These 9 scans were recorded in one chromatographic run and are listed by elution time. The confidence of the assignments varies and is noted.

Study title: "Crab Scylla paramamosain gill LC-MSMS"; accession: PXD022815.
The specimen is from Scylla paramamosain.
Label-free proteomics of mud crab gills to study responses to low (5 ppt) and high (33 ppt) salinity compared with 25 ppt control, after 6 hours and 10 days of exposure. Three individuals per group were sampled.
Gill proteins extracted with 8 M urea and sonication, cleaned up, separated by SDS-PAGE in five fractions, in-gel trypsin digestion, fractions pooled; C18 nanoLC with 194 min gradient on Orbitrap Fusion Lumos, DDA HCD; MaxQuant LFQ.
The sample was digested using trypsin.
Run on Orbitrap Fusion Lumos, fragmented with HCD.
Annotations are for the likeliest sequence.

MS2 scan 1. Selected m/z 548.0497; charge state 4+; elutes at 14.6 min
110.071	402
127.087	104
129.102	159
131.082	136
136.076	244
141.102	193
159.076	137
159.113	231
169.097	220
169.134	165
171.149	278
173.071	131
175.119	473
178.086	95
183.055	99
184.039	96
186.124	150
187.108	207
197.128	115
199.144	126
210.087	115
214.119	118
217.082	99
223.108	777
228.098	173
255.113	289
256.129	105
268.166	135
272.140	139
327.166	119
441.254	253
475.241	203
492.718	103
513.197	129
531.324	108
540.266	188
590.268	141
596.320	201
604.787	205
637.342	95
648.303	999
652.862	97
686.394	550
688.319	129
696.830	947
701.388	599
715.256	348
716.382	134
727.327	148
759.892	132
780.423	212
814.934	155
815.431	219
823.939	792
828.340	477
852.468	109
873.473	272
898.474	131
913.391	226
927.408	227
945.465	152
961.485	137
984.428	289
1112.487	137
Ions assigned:
immonium H: 110.071
y_1-H2O: 129.102
a_2: 131.082
b_2: 159.076
b_3-H2O: 228.098
internal GTP: 256.129
b_4-H2O: 327.166
y_10(2+): 596.320
y_11(2+): 652.862
y_6: 686.394
y_12(2+): 701.388
internal PIHRPN[Deamidated]: 716.382
y_14(2+): 780.423
y_15-H2O(2+): 814.934
y_15-NH3(2+): 815.431
y_15(2+): 823.939
y_16(2+): 873.473
y_8: 898.474
Best match: ASSVVVSGTPIHRPN[Deamidated]GQTRPK (0.90)
Elemental formula: C93H157N31O30
Calculated mass: 2188.1713 Da
Matched intensity: 30%

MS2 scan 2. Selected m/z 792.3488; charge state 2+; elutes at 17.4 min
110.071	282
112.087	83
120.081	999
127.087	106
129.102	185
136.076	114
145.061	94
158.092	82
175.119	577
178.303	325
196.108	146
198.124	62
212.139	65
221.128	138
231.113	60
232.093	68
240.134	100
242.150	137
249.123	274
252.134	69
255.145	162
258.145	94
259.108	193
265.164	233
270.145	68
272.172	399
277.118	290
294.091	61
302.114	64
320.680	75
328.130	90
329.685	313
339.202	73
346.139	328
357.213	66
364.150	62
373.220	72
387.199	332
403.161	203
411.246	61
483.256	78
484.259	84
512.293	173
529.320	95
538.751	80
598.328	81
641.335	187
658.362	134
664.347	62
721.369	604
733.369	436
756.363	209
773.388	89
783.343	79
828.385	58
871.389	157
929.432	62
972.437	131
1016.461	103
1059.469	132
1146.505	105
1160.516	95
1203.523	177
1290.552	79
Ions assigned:
immonium R-NH3: 112.087
immonium F: 120.081
internal SG: 145.061
y_1-NH3: 158.092
y_1: 175.119
internal SGS: 232.093
a_2: 249.123
y_2-NH3: 255.145
b_2-H2O: 259.108
y_2: 272.172
b_2: 277.118
b_3-H2O: 346.139
b_3: 364.150
internal ETR: 387.199
b_4-H2O: 403.161
y_3-NH3: 411.246
y_4-NH3: 512.293
y_4: 529.320
y_9(2+): 538.751
y_5-NH3: 641.335
y_5: 658.362
y_6-NH3: 756.363
y_6: 773.388
parent-H2O(2+): 783.343
y_7-NH3: 871.389
y_8-NH3: 972.437
y_9-NH3: 1059.469
y_10-NH3: 1146.505
y_11-NH3: 1203.523
y_12-NH3: 1290.552
Best match: [Formyl]-TFSGSSTDDETRPR (0.90)
Elemental formula: C63H98N20O28
Calculated mass: 1582.6859 Da
Matched intensity: 56%

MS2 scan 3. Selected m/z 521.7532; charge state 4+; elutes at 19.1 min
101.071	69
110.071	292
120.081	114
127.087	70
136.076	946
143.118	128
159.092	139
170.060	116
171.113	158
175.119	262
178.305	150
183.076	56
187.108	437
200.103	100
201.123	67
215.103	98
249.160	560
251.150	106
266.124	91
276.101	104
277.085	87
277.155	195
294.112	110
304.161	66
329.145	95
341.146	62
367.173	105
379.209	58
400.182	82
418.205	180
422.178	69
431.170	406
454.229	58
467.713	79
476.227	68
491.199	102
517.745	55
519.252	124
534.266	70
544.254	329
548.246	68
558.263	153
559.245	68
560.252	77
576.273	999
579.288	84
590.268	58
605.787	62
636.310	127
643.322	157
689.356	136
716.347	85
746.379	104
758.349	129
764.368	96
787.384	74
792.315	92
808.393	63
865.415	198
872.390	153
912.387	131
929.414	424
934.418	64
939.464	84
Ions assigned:
immonium Q: 101.071
immonium H: 110.071
immonium Y: 136.076
internal GI-CO: 143.118
internal GI: 171.113
y_1: 175.119
internal AQ: 200.103
a_2: 249.160
internal LH: 251.150
internal M[Oxidation]Q: 276.101
b_2: 277.155
y_2: 304.161
internal AQE: 329.145
y_3: 418.205
y_4: 519.252
y_5-H2O: 558.263
y_5-NH3: 559.245
y_5: 576.273
b_10(2+): 605.787
y_6: 689.356
y_7: 746.379
Best match: YLAQELHHAM[Oxidation]QGIGTNER (0.99)
Elemental formula: C88H138N28O29S
Calculated mass: 2082.9905 Da
Matched intensity: 48%
Peptide ends: one end was not made by the enzyme

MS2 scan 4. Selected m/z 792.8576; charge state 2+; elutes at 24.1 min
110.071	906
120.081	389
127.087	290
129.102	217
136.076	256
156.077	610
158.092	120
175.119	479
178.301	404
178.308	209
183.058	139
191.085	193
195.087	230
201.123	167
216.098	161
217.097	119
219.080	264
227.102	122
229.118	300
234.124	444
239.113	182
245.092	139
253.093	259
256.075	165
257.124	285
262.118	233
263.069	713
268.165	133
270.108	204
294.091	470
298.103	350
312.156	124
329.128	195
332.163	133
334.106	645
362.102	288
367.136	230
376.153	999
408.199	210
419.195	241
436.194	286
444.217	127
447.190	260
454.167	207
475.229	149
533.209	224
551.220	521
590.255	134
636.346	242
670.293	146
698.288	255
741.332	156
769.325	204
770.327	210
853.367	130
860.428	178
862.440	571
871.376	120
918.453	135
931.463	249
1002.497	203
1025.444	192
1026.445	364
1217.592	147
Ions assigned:
immonium H: 110.071
immonium F: 120.081
y_1: 156.077
a_2: 201.123
b_2: 229.118
y_2-H2O: 239.113
y_2: 257.124
b_3-CH4SO: 312.156
internal M[Oxidation]AL: 332.163
internal DM[Oxidation]A: 334.106
internal GGHD: 367.136
b_3: 376.153
a_4: 419.195
internal PSGGH: 436.194
b_4: 447.190
y_4: 475.229
internal PSGGHD: 551.220
y_5: 590.255
b_10-CH4SO: 931.463
y_10: 1025.444
Best match: LDM[Oxidation]ALPSGGHDFATH (0.99)
Elemental formula: C68H101N19O23S
Calculated mass: 1583.7038 Da
Matched intensity: 40%
Peptide ends: one end was not made by the enzyme

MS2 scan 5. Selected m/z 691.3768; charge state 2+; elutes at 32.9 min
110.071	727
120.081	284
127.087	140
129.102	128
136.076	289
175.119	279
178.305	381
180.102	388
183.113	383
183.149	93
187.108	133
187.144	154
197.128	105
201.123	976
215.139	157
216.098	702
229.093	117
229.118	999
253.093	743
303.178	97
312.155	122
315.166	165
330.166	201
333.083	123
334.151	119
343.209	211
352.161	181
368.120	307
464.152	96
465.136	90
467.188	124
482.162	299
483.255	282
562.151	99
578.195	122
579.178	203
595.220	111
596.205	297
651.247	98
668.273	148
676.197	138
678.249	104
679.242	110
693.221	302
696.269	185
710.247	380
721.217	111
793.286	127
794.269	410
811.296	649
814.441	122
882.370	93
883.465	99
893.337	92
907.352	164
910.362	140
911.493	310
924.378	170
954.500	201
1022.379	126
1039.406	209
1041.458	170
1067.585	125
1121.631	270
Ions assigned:
y_1: 175.119
b_2: 216.098
b_3: 315.166
y_3: 343.209
y_8: 883.465
y_9: 954.500
y_10: 1067.585
Best match: TNVIATLNPDAPR (0.60)

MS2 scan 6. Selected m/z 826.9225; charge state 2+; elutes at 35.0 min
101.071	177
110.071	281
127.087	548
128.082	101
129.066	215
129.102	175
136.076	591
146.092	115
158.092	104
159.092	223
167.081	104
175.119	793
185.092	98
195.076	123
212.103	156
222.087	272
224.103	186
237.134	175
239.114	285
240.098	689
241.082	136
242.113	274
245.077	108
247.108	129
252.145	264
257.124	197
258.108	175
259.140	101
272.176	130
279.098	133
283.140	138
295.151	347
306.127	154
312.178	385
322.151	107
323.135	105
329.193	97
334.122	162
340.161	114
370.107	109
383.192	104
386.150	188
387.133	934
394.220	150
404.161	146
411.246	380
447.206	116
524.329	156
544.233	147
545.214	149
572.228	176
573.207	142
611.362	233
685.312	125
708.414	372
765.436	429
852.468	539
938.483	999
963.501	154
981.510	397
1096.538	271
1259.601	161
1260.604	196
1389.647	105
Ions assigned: nothing assigned
Best match: unknown

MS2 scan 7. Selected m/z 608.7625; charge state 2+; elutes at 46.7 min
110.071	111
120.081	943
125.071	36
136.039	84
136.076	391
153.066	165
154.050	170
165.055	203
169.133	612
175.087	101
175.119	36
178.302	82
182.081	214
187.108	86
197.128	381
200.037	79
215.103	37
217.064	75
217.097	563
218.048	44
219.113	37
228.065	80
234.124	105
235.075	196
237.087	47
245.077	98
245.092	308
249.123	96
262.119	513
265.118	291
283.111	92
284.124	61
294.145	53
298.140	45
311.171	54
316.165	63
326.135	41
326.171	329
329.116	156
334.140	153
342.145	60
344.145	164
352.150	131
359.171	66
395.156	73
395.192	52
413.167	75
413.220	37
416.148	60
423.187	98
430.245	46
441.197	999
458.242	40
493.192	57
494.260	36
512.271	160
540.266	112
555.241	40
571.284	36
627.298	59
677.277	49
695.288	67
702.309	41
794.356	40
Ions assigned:
immonium F: 120.081
immonium Y: 136.076
y_1: 182.081
a_2: 234.124
b_2-NH3: 245.092
b_2: 262.119
y_2-CH4SO: 265.118
internal NPV: 311.171
internal VED-H2O: 326.135
internal PVE: 326.171
y_2: 329.116
b_3-NH3: 342.145
internal VED: 344.145
y_3-CH4SO: 352.150
b_3: 359.171
y_3: 416.148
a_4: 430.245
internal PVED: 441.197
b_4: 458.242
internal PVEDV: 540.266
internal PVEDVS: 627.298
y_6-CH4SO: 695.288
b_6: 702.309
y_7-CH4SO: 794.356
Best match: FNPVEDVSM[Oxidation]Y (0.99)
Elemental formula: C54H77N11O19S
Calculated mass: 1215.5118 Da
Matched intensity: 53%
Peptide ends: one end was not made by the enzyme

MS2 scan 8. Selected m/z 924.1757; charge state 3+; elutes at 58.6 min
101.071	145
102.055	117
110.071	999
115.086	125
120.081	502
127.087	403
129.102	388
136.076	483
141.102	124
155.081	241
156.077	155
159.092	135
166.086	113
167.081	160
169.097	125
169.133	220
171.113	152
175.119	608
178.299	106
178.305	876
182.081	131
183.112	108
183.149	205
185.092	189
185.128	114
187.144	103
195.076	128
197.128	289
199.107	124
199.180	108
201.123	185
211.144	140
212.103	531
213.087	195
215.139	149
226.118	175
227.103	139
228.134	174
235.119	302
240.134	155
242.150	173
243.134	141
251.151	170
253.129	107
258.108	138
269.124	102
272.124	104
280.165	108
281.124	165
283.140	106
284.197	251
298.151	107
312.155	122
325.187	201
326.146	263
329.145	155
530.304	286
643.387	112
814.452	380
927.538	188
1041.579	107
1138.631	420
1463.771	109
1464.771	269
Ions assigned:
immonium Q: 101.071
immonium E: 102.055
b_2: 171.113
y_1: 175.119
b_3: 284.197
y_5: 530.304
y_6: 643.387
y_8: 814.452
y_9: 927.538
y_10: 1041.579
y_11: 1138.631
y_15: 1463.771
y_15 isotope: 1464.771
Best match: LGLLAEQLGVDPVPGGNPNLGNIGVAQR isolated at M+2 (0.90)
Elemental formula: C121H202N36O38
Calculated mass: 2767.4981 Da
Matched intensity: 22%

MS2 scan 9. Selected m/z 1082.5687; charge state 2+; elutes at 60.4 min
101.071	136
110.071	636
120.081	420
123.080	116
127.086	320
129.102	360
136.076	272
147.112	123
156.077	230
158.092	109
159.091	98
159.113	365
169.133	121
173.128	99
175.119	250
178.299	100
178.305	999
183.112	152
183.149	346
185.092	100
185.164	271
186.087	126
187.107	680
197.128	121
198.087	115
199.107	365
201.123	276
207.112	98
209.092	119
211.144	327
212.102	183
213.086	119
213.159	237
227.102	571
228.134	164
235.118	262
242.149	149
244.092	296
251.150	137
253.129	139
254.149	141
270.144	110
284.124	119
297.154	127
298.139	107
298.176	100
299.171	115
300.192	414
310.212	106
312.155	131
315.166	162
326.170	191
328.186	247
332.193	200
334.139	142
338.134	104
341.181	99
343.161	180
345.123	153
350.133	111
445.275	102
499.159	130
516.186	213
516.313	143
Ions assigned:
immonium Q: 101.071
immonium F: 120.081
y_1-H2O: 129.102
y_1: 147.112
a_2: 159.113
b_2: 187.107
y_2-NH3: 201.123
internal LQG: 299.171
b_3: 300.192
y_3-NH3: 315.166
internal LVD: 328.186
y_3: 332.193
internal FDA: 334.139
internal VDQ: 343.161
internal SFD: 350.133
y_4: 445.275
y_5: 516.313
Best match: SVLVDQVTSALQGSFDALNAK isolated at M+1 (0.40)